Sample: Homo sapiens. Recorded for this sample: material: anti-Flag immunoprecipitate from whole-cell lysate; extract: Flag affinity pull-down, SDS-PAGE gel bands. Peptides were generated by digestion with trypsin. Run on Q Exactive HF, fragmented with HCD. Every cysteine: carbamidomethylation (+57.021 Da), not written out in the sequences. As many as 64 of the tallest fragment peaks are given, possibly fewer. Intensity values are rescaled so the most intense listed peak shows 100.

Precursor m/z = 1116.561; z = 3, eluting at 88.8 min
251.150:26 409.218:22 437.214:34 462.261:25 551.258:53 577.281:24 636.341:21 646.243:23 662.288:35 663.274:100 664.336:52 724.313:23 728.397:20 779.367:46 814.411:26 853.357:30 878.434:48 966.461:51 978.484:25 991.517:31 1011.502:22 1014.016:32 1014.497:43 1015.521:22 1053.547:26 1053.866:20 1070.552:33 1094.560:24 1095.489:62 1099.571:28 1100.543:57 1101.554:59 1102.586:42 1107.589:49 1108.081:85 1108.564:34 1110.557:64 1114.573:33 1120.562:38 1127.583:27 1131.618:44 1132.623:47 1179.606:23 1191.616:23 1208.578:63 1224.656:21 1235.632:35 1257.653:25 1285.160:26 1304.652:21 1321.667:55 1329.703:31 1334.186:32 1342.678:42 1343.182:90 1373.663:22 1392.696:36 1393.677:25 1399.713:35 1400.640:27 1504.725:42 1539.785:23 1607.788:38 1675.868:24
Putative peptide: IVKPNGEKPDEFESGISQALLELEM(ox)N(deam)SDLK
Probability correct: 0.90
PTMs: oxidation on M25 and deamidation on N26
Molecular formula: C145H235N35O53S
Theoretical neutral mass: 3346.6490 Da
Matched intensity: 28%
From protein: Small ribosomal subunit protein eS7 (RPS7, P62081)
Protein positions: 8-37
Observed mass: 3346.661 Da
Labelled peaks:
251.150 26 unknown
409.218 22 unknown
437.214 34 unknown
462.261 25 y4
551.258 53 unknown
577.281 24 y5
636.341 21 unknown
646.243 23 unknown
662.288 35 unknown
663.274 100 unknown
664.336 52 unknown
724.313 23 y6
728.397 20 unknown
779.367 46 unknown
814.411 26 b15++
853.357 30 y7
878.434 48 unknown
966.461 51 y8
978.484 25 b18++
991.517 31 unknown
1011.502 22 unknown
1014.016 32 b19++
1014.497 43 unknown
1015.521 22 unknown
1053.547 26 unknown
1053.866 20 unknown
1070.552 33 b20++
1094.560 24 unknown
1095.489 62 y9
1099.571 28 unknown
1100.543 57 unknown
1101.554 59 unknown
1102.586 42 unknown
1107.589 49 unknown
1108.081 85 unknown
1108.564 34 unknown
1110.557 64 parent-H2O+++
1114.573 33 unknown
1120.562 38 unknown
1127.583 27 unknown
1131.618 44 unknown
1132.623 47 unknown
1179.606 23 unknown
1191.616 23 b22++
1208.578 63 y10
1224.656 21 unknown
1235.632 35 unknown
1257.653 25 y11-CH4SO
1285.160 26 unknown
1304.652 21 y11-NH3
1321.667 55 y11
1329.703 31 unknown
1334.186 32 unknown
1342.678 42 unknown
1343.182 90 unknown
1373.663 22 unknown
1392.696 36 y12
1393.677 25 unknown
1399.713 35 unknown
1400.640 27 unknown
1504.725 42 unknown
1539.785 23 unknown
1607.788 38 y14
1675.868 24 unknown